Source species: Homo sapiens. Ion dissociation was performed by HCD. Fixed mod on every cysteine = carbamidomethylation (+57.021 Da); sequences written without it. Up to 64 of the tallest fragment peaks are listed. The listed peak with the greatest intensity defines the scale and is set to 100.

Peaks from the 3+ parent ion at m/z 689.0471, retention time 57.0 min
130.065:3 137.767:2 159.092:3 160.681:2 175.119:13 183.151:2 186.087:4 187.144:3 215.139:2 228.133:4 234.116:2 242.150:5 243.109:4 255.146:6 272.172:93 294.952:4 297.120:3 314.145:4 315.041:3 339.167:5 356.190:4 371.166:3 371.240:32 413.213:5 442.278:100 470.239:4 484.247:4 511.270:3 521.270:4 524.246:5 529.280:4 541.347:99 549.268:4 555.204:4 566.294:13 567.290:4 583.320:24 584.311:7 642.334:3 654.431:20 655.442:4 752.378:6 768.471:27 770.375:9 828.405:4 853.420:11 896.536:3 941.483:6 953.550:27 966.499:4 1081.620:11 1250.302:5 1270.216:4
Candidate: LNQQ(deam)VWTLQGQNLVAVPR 0.50; else LNQQVWTLQGQNLVAVPR at M+1 0.40
The 1 Da shift has two readings: isotope or deamidation.
Protein: Interleukin-36 gamma (IL36G, Q9NZH8)
Position in protein: 30-47
Species: Homo sapiens
Precursor neutral mass: 2064.119 Da
Ion assignments, taking the likeliest candidate:
  175.119 y1
  272.172 y2
  371.240 y3
  442.278 y4
  541.347 y5
  654.431 y6
  768.471 y7
  896.536 y8
  953.550 y9
  1081.620 y10
  228.133 b2
  356.190 b3
  584.311 b5
  770.375 b6
  255.146 y2-NH3
  339.167 b3-NH3
  566.294 b5-H2O
  752.378 b6-H2O
  853.420 b7-H2O
  966.499 b8-H2O
  186.087 internal-QG
  187.144 internal-TL-CO
  215.139 internal-TL
  242.150 internal-LQ
  243.109 internal-NQ
  314.145 internal-QGQ
  413.213 internal-GQNL
  529.280 internal-WTLQ
  159.092 imm(W)